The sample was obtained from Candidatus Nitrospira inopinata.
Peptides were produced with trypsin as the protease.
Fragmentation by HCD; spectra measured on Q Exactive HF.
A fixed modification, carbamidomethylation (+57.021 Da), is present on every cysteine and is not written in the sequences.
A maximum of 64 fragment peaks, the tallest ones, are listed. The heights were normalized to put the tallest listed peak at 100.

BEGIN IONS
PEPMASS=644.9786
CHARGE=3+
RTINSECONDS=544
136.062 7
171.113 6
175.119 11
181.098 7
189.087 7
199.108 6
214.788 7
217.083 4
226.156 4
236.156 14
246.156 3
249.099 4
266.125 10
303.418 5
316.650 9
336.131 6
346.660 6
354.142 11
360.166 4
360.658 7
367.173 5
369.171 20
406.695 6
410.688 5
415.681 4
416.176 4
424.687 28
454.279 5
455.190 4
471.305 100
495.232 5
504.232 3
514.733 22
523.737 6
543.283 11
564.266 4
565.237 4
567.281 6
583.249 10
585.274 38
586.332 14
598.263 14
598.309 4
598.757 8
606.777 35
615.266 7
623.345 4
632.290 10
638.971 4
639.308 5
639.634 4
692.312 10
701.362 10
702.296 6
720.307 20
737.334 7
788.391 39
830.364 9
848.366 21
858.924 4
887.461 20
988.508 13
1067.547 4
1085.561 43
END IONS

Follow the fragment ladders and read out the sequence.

Given a precursor m/z of 644.9786 and a charge of 3+, the neutral mass equals 1931.914 Da.

y ions, from the C-terminus, starting at water plus a proton (19.018):
y1 175.119: +156.101 = R
y2 246.156: +71.037 = A
y4 471.305: +225.149 = a gap that fits K + P (order open)
y5 586.332: +115.027 = D
y6 701.362: +115.030 = D
y7 788.391: +87.029 = S
y8 887.461: +99.070 = V
y9 988.508: +101.047 = T
y10 1085.561: +97.053 = P
How far from the last y ion to MH+? 847.36 = a stretch that the mass alone does not identify

From a start of one proton (1.007), the b ions read from the N-terminal end:
b2 217.083: +216.076 = a gap that fits D + T, or E + S (order open)
b3 354.142: +137.059 = H
b4 455.190: +101.048 = T
b5 583.249: +128.059 = Q
b6 720.307: +137.058 = H
b7 848.366: +128.059 = Q

That gives [gap 216.076]HTQHQPTVSDD[gap 225.149]AR; these steps do not settle the rest.

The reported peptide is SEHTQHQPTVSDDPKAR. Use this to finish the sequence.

- SE: calculated 216.075, observed 216.076
- PK: calculated 225.148, observed 225.149
Its calculated mass is 1931.909 Da, and the precursor gives 1931.914.

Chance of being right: 99%
Peak labels:
| m/z | ion |
|---|---|
| 175.119 | y1 |
| 246.156 | y2 |
| 471.305 | y4 |
| 236.156 | y4++ |
| 586.332 | y5 |
| 701.362 | y6 |
| 788.391 | y7 |
| 887.461 | y8 |
| 988.508 | y9 |
| 1085.561 | y10 |
| 543.283 | y10++ |
| 858.924 | y15++ |
| 217.083 | b2 |
| 354.142 | b3 |
| 455.190 | b4 |
| 583.249 | b5 |
| 720.307 | b6 |
| 360.658 | b6++ |
| 848.366 | b7 |
| 424.687 | b7++ |
| 523.737 | b9++ |
| 454.279 | y4-NH3 |
| 1067.547 | y10-H2O |
| 598.309 | y11-H2O++ |
| 336.131 | b3-H2O |
| 565.237 | b5-H2O |
| 702.296 | b6-H2O |
| 830.364 | b7-H2O |
| 415.681 | b7-H2O++ |
| 416.176 | b7-NH3++ |
| 514.733 | b9-H2O++ |
| 564.266 | b10-H2O++ |
| 189.087 | a2 |
| 692.312 | a6 |
| 638.971 | p-H2O+++ |
| 639.308 | p-NH3+++ |
| 171.113 | int PT-CO |
| 181.098 | int PT-H2O |
| 199.108 | int PT |
| 226.156 | int PK |
| 266.125 | int QH |
| 367.173 | int HTQ |
| 495.232 | int TQHQ |
| 504.232 | int HTQH |
| 615.266 | int PTVSDD |